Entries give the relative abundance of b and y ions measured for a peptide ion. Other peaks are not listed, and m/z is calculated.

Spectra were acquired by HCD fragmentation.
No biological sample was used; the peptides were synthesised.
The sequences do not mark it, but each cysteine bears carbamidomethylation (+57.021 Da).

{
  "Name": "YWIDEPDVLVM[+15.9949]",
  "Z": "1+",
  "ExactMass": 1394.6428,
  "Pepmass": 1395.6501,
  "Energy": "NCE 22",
  "peakList": [[1230.604, 68, "b_10"], [1131.536, 63, "b_9"], [1046.507, 9, "y_9"], [1018.452, 78, "b_8"], [933.423, 13, "y_8"], [919.383, 9, "b_7"], [818.396, 13, "y_7"], [707.304, 14, "b_5"], [689.354, 100, "y_6"], [477.274, 3, "y_4"], [378.206, 5, "y_3"], [350.150, 2, "b_2"], [265.122, 2, "y_2"]]
}

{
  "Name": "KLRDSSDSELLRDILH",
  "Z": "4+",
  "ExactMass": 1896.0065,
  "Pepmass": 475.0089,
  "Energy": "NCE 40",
  "peakList": [[1018.480, 1, "b_9"], [879.541, 1, "y_7"], [802.405, 2, "b_7"], [766.457, 2, "y_6"], [758.392, 16, "b_13²⁺"], [750.370, 17, "y_13²⁺"], [653.373, 1, "y_5"], [649.341, 1, "y_11²⁺"], [605.825, 3, "y_10²⁺"], [590.311, 10, "y_15³⁺"], [566.286, 1, "b_10²⁺"], [552.616, 2, "y_14³⁺"], [548.311, 6, "y_9²⁺"], [513.314, 1, "b_4"], [509.744, 1, "b_9²⁺"], [505.930, 2, "b_13³⁺"], [504.795, 2, "y_8²⁺"], [500.583, 4, "y_13³⁺"], [497.272, 2, "y_4"], [440.274, 4, "y_7²⁺"], [401.706, 2, "b_7²⁺"], [382.245, 1, "y_3"], [344.193, 1, "b_6²⁺"], [269.161, 9, "y_2"], [257.161, 1, "b_4²⁺"], [156.077, 100, "y_1"]]
}

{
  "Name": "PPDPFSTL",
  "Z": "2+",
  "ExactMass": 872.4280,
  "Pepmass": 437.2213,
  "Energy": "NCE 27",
  "peakList": [[742.341, 14, "b_7"], [641.293, 19, "b_6"], [554.261, 33, "b_5"], [407.193, 16, "b_4"], [310.140, 32, "b_3"], [233.150, 22, "y_2"], [132.102, 100, "y_1"]]
}

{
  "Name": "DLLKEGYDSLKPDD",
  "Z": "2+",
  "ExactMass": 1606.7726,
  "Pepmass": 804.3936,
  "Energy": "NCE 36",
  "peakList": [[1379.669, 1, "y_12"], [1266.585, 3, "y_11"], [1262.663, 2, "b_11"], [1138.490, 3, "y_10"], [1134.568, 2, "b_10"], [1021.484, 2, "b_9"], [1009.447, 4, "y_9"], [952.426, 1, "y_8"], [934.452, 4, "b_8"], [819.425, 3, "b_7"], [789.362, 2, "y_7"], [674.336, 4, "y_6"], [656.361, 5, "b_6"], [633.796, 3, "y_11²⁺"], [599.340, 15, "b_5"], [587.304, 1, "y_5"], [474.219, 22, "y_4"], [470.297, 1, "b_4"], [346.124, 100, "y_3"], [342.202, 9, "b_3"], [249.072, 15, "y_2"], [229.118, 54, "b_2"], [134.045, 1, "y_1"]]
}

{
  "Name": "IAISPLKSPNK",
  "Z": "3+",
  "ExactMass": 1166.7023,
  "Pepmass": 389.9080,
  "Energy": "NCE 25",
  "peakList": [[983.588, 1, "y_9"], [870.504, 28, "y_8"], [810.508, 1, "b_8"], [783.472, 41, "y_7"], [686.420, 7, "y_6"], [595.381, 1, "b_6"], [573.336, 13, "y_5"], [527.816, 100, "y_10²⁺"], [492.298, 31, "y_9²⁺"], [482.297, 2, "b_5"], [445.241, 14, "y_4"], [435.756, 90, "y_8²⁺"], [392.240, 96, "y_7²⁺"], [385.245, 2, "b_4"], [358.208, 6, "y_3"], [343.713, 1, "y_6²⁺"], [298.213, 1, "b_3"], [287.171, 1, "y_5²⁺"], [261.156, 2, "y_2"], [223.124, 1, "y_4²⁺"], [185.128, 42, "b_2"], [147.113, 5, "y_1"]]
}

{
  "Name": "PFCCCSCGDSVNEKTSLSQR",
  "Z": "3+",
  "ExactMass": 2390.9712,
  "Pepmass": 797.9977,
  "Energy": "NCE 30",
  "peakList": [[1573.517, 4, "b_13"], [1420.703, 8, "y_13"], [1330.432, 6, "b_11"], [1248.654, 14, "y_11"], [1231.364, 8, "b_10"], [1161.622, 6, "y_10"], [1147.966, 26, "y_19²⁺"], [1144.332, 19, "b_9"], [1074.432, 70, "y_18²⁺"], [1062.554, 55, "y_9"], [994.417, 55, "y_17²⁺"], [972.283, 5, "b_7"], [948.511, 28, "y_8"], [914.402, 42, "y_16²⁺"], [901.834, 4, "b_15²⁺"], [834.386, 38, "y_15²⁺"], [819.468, 48, "y_7"], [812.252, 11, "b_6"], [790.870, 18, "y_14²⁺"], [725.220, 14, "b_5"], [710.855, 15, "y_13²⁺"], [691.373, 100, "y_6"], [682.344, 6, "y_12²⁺"], [624.831, 36, "y_11²⁺"], [590.326, 42, "y_5"], [581.315, 6, "y_10²⁺"], [565.190, 12, "b_4"], [531.781, 20, "y_9²⁺"], [503.294, 16, "y_4"], [474.759, 4, "y_8²⁺"], [410.238, 16, "y_7²⁺"], [405.159, 36, "b_3"], [390.210, 31, "y_3"], [303.178, 6, "y_2"], [245.128, 51, "b_2"], [175.119, 17, "y_1"]]
}

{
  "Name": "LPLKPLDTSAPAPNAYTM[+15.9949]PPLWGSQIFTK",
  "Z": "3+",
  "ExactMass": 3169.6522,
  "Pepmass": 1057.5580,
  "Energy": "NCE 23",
  "peakList": [[1966.973, 1, "y_17"], [1897.973, 6, "b_18"], [1869.920, 1, "y_16"], [1755.877, 1, "y_15"], [1750.937, 2, "b_17"], [1684.840, 3, "y_14"], [1649.890, 4, "b_16"], [1521.777, 11, "y_13"], [1486.826, 5, "b_15"], [1462.257, 1, "b_27²⁺"], [1424.223, 1, "y_26²⁺"], [1420.729, 12, "y_12"], [1415.789, 3, "b_14"], [1388.723, 1, "b_26²⁺"], [1360.175, 1, "y_25²⁺"], [1332.181, 1, "b_25²⁺"], [1311.649, 1, "y_24²⁺"], [1273.694, 100, "y_11"], [1204.694, 29, "b_12"], [1197.594, 1, "y_22²⁺"], [1196.125, 1, "b_22²⁺"], [1176.641, 15, "y_10"], [1147.070, 1, "y_21²⁺"], [1133.656, 1, "b_11"], [1103.554, 3, "y_20²⁺"], [1103.085, 1, "b_21²⁺"], [1079.588, 2, "y_9"], [1068.035, 11, "y_19²⁺"], [1046.543, 1, "b_20²⁺"], [1036.604, 29, "b_10"], [998.016, 1, "b_19²⁺"], [983.990, 19, "y_17²⁺"], [966.504, 11, "y_8"], [965.567, 3, "b_9"], [949.490, 14, "b_18²⁺"], [878.535, 2, "b_8"], [878.442, 1, "y_15²⁺"], [875.972, 8, "b_17²⁺"], [842.924, 3, "y_14²⁺"], [825.448, 6, "b_16²⁺"], [780.425, 17, "y_7"], [777.487, 5, "b_7"], [761.392, 4, "y_13²⁺"], [743.917, 16, "b_15²⁺"], [723.404, 3, "y_6"], [710.868, 11, "y_12²⁺"], [708.398, 5, "b_14²⁺"], [662.460, 1, "b_6"], [651.377, 1, "b_13²⁺"], [637.351, 96, "y_11²⁺"], [636.372, 2, "y_5"], [602.850, 2, "b_12²⁺"], [588.824, 3, "y_10²⁺"], [567.332, 2, "b_11²⁺"], [549.376, 1, "b_5"], [518.805, 1, "b_10²⁺"], [508.313, 3, "y_4"], [452.323, 8, "b_4"], [395.229, 11, "y_3"], [362.205, 1, "y_6²⁺"], [324.228, 4, "b_3"], [248.160, 6, "y_2"], [211.144, 4, "b_2"], [147.113, 3, "y_1"]]
}

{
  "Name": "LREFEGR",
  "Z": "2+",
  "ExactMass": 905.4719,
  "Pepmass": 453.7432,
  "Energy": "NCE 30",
  "peakList": [[793.395, 2, "y_6"], [732.367, 19, "b_6"], [675.346, 80, "b_5"], [637.294, 57, "y_5"], [546.303, 10, "b_4"], [508.251, 21, "y_4"], [399.235, 9, "b_3"], [397.201, 16, "y_6²⁺"], [361.183, 5, "y_3"], [270.192, 12, "b_2"], [232.140, 100, "y_2"], [175.119, 19, "y_1"]]
}

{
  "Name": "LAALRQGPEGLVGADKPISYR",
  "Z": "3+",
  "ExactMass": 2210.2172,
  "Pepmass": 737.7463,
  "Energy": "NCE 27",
  "peakList": [[1448.786, 21, "b_15"], [1333.759, 7, "b_14"], [1262.722, 8, "b_13"], [1205.700, 17, "b_12"], [1106.632, 48, "b_11"], [1105.600, 23, "y_10"], [1049.574, 9, "y_20²⁺"], [1014.055, 12, "y_19²⁺"], [1006.532, 100, "y_9"], [993.548, 27, "b_10"], [949.510, 20, "y_8"], [936.526, 18, "b_9"], [878.473, 23, "y_7"], [763.446, 23, "y_6"], [638.356, 18, "y_12²⁺"], [635.351, 95, "y_5"], [631.864, 15, "b_13²⁺"], [603.354, 22, "b_12²⁺"], [553.819, 57, "b_11²⁺"], [553.304, 38, "y_10²⁺"], [538.298, 7, "y_4"], [525.351, 9, "b_5"], [503.769, 52, "y_9²⁺"], [497.277, 62, "b_10²⁺"], [475.259, 16, "y_8²⁺"], [382.227, 39, "y_6²⁺"], [318.179, 8, "y_5²⁺"], [256.166, 13, "b_3"], [185.128, 14, "b_2"], [175.119, 7, "y_1"]]
}

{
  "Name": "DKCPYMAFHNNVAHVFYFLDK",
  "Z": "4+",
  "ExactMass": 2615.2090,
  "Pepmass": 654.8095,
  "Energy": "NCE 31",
  "peakList": [[1068.551, 25, "y_8"], [976.977, 17, "y_16²⁺"], [931.492, 37, "y_7"], [911.457, 21, "y_15²⁺"], [875.939, 33, "y_14²⁺"], [843.369, 14, "b_14²⁺"], [834.401, 13, "y_20³⁺"], [832.424, 86, "y_6"], [802.404, 36, "y_13²⁺"], [791.703, 68, "y_19³⁺"], [785.699, 13, "b_19³⁺"], [774.840, 23, "b_13²⁺"], [738.359, 100, "y_18³⁺"], [733.875, 19, "y_12²⁺"], [706.008, 13, "y_17³⁺"], [689.787, 16, "b_11²⁺"], [685.356, 28, "y_5"], [664.276, 16, "b_5"], [595.605, 11, "b_15³⁺"], [584.295, 13, "y_14³⁺"], [570.298, 11, "y_9²⁺"], [562.582, 25, "b_14³⁺"], [535.272, 39, "y_13³⁺"], [534.779, 20, "y_8²⁺"], [522.292, 19, "y_4"], [404.160, 68, "b_3"], [375.224, 14, "y_3"], [262.140, 31, "y_2"], [244.129, 64, "b_2"], [147.113, 69, "y_1"]]
}

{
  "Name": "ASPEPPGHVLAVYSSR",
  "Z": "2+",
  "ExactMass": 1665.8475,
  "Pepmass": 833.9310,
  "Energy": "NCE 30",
  "peakList": [[1411.733, 1, "y_13"], [1282.690, 13, "y_12"], [1185.637, 8, "y_11"], [1155.616, 1, "b_12"], [1088.585, 2, "y_10"], [1056.547, 1, "b_11"], [1031.563, 1, "y_9"], [985.510, 1, "b_10"], [894.504, 2, "y_8"], [872.426, 1, "b_9"], [798.412, 3, "y_15²⁺"], [795.436, 3, "y_7"], [754.896, 13, "y_14²⁺"], [682.352, 2, "y_6"], [641.849, 100, "y_12²⁺"], [611.315, 1, "y_5"], [593.322, 4, "y_11²⁺"], [512.246, 2, "y_4"], [482.225, 1, "b_5"], [385.172, 2, "b_4"], [349.183, 1, "y_3"], [256.129, 1, "b_3"], [175.119, 1, "y_1"], [159.076, 1, "b_2"]]
}

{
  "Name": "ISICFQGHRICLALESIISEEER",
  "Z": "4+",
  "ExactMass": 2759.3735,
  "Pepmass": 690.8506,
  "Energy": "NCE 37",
  "peakList": [[943.474, 8, "b_16²⁺"], [899.958, 21, "b_15²⁺"], [835.437, 17, "b_14²⁺"], [778.895, 52, "b_13²⁺"], [762.363, 45, "y_6"], [743.376, 24, "b_12²⁺"], [686.834, 24, "b_11²⁺"], [649.279, 100, "y_5"], [562.247, 14, "y_4"], [546.264, 5, "y_9²⁺"], [433.204, 18, "y_3"], [304.162, 14, "y_2"], [201.123, 39, "b_2"], [175.119, 33, "y_1"]]
}

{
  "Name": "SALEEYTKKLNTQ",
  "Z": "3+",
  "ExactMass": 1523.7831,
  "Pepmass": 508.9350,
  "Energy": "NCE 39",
  "peakList": [[1253.637, 3, "y_10"], [1124.595, 13, "y_9"], [995.552, 23, "y_8"], [832.489, 45, "y_7"], [731.441, 33, "y_6"], [683.864, 12, "y_11²⁺"], [627.322, 21, "y_10²⁺"], [603.346, 43, "y_5"], [562.801, 12, "y_9²⁺"], [498.280, 20, "y_8²⁺"], [475.251, 4, "y_4"], [416.748, 9, "y_7²⁺"], [362.167, 7, "y_3"], [272.160, 5, "b_3"], [248.124, 58, "y_2"], [159.076, 100, "b_2"], [147.076, 100, "y_1"]]
}

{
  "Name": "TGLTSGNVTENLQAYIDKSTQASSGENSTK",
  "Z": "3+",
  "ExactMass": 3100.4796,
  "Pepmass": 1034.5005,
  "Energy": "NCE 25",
  "peakList": [[1386.686, 9, "b_14"], [1365.147, 56, "y_26²⁺"], [1324.634, 11, "y_13"], [1321.631, 42, "y_25²⁺"], [1293.120, 20, "y_24²⁺"], [1236.098, 34, "y_23²⁺"], [1196.539, 18, "y_12"], [1186.564, 100, "y_22²⁺"], [1136.040, 29, "y_21²⁺"], [1109.507, 12, "y_11"], [1071.519, 25, "y_20²⁺"], [1014.498, 19, "y_19²⁺"], [1008.459, 15, "y_10"], [957.956, 16, "y_18²⁺"], [893.926, 21, "y_17²⁺"], [880.401, 16, "y_9"], [858.408, 6, "y_16²⁺"], [831.421, 7, "b_9"], [809.364, 16, "y_8"], [730.373, 21, "b_8"], [722.332, 9, "y_7"], [720.334, 9, "y_14²⁺"], [662.821, 10, "y_13²⁺"], [635.299, 12, "y_6"], [517.262, 6, "b_6"], [449.235, 14, "y_4"], [373.208, 19, "b_4"], [272.160, 22, "b_3"], [159.076, 11, "b_2"], [147.113, 5, "y_1"]]
}